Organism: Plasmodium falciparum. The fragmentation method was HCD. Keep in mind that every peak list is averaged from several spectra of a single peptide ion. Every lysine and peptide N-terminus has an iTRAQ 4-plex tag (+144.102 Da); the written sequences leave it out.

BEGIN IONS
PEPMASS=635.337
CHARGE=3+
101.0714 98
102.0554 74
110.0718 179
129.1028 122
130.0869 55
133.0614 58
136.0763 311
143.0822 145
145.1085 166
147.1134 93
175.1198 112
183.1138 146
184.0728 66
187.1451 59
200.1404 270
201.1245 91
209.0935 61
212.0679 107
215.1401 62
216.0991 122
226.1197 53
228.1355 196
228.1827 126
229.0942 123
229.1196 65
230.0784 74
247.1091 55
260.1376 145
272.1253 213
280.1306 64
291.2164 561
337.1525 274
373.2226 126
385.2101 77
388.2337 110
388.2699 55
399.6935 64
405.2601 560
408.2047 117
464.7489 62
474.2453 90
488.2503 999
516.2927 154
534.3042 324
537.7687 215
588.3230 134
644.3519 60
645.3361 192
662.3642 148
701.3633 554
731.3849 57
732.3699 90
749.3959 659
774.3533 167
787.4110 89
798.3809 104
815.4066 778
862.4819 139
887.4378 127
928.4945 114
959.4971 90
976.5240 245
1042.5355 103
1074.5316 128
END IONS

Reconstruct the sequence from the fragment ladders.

For the precursor at m/z 635.337 in charge state 3+, the neutral mass is 1902.989 Da.

The y ions, taken from the C-terminus, build up from water plus a proton (19.018):
y1 291.2164: +272.1986 = K(+144.10)
y2 405.2601: +114.0437 = N
y3 534.3042: +129.0441 = E
y4 662.3642: +128.0600 = Q
y5 749.3959: +87.0317 = S
y6 862.4819: +113.0860 = L/I
y7 976.5240: +114.0421 = N
Between the last y ion and the whole peptide (MH+): 927.47 = a gap, left open

Reading from the N-terminal end, the b series starts at a proton (1.007):
b1 260.1376: +259.1303 = D with the terminal +144.10
b2 373.2226: +113.0850 = L/I
b3 488.2503: +115.0277 = D
b5 701.3633: +213.1130 = perhaps G + R, or N + V (order unknown)
b6 815.4066: +114.0433 = N
b7 928.4945: +113.0879 = L/I
b8 1042.5355: +114.0410 = N

Putting the steps together: DLD{213.1130}NLNLSQENK. This is not a full sequence. Mass does not tell L from I, so L stands for either.

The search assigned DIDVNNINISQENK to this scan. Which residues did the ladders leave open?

213.1130 Da is VN, whose residues add up to 213.111.
The peptide's calculated mass is 1902.989 Da.

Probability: 0.99
Interpreted peaks: {"291.22": "y1 +K", "405.26": "y2 +N", "534.30": "y3 +E", "662.36": "y4 +Q", "749.40": "y5 +S", "862.48": "y6 +I", "976.52": "y7 +N", "260.14": "b1 +D", "373.22": "b2 +I", "488.25": "b3 +D", "701.36": "b5 +VN", "815.41": "b6 +N", "928.49": "b7 +I", "1042.54": "b8 +N", "388.23": "y2-NH3", "516.29": "y3-H2O", "644.35": "y4-H2O", "645.34": "y4-NH3", "731.38": "y5-H2O", "732.37": "y5-NH3", "959.50": "y7-NH3", "798.38": "b6-NH3", "787.41": "a6", "183.11": "IS-H2O internal", "200.14": "NI-CO internal", "201.12": "IS internal", "216.10": "SQ internal", "228.14": "NI internal", "229.09": "NN internal", "229.12": "ID internal", "101.07": "imm. Q", "102.06": "imm. E", "145.11": "whole tag"}